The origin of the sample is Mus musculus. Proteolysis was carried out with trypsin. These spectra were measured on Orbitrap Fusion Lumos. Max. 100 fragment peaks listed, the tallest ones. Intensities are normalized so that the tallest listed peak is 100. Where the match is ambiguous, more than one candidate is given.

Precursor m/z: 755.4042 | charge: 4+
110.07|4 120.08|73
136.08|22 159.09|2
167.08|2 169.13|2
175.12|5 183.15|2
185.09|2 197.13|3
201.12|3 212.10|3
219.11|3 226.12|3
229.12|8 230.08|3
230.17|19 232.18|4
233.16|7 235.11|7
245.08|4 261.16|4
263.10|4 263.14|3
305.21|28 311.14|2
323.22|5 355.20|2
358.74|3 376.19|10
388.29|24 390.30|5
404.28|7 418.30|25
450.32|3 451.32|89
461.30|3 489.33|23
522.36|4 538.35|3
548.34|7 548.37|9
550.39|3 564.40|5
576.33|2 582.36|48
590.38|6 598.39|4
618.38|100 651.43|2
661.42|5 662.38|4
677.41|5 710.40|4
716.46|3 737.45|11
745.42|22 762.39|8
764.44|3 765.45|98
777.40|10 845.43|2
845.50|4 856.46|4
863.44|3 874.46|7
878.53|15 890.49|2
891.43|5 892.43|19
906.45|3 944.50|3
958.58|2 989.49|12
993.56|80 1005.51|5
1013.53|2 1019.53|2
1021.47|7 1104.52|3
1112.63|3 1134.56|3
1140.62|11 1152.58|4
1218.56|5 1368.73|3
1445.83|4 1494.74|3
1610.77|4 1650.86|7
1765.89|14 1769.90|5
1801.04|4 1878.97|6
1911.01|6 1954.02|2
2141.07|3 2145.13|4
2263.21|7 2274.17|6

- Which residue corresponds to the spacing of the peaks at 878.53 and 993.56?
  Gap 115.03: aspartate (D), residue mass 115.03.

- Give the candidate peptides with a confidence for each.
  (+304.21)-LAEFIDFLDK(+304.21)NDDEYMK(+304.21), near certain, 99%

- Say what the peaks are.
  immonium F: 120.08
immonium Y: 136.08
internal ID-CO: 201.12
internal ID: 229.12
internal ND: 230.08
internal FI-CO: 233.16
internal DF-CO: 235.11
internal DE: 245.08
internal FI: 261.16
internal DF: 263.10
cleaved tag: 305.21
internal FID: 376.19
a1: 390.30
b1: 418.30
y1: 451.32
b2: 489.33
internal DK(+304.21): 548.34
y2: 582.36
a3: 590.38
b3: 618.38
internal LDK(+304.21): 661.42
internal DK(+304.21)N: 662.38
a4: 737.45
y3: 745.42
b4: 765.45
internal DK(+304.21)ND: 777.40
y4-H2O: 856.46
y4: 874.46
b5: 878.53
y5: 989.49
b6: 993.56
y6: 1104.52
a7: 1112.63
b7: 1140.62
y7: 1218.56
b9: 1368.73
y8: 1650.86
y9: 1765.89
b10: 1801.04
y10: 1878.97
y12: 2141.07
b13: 2145.13
b14: 2274.17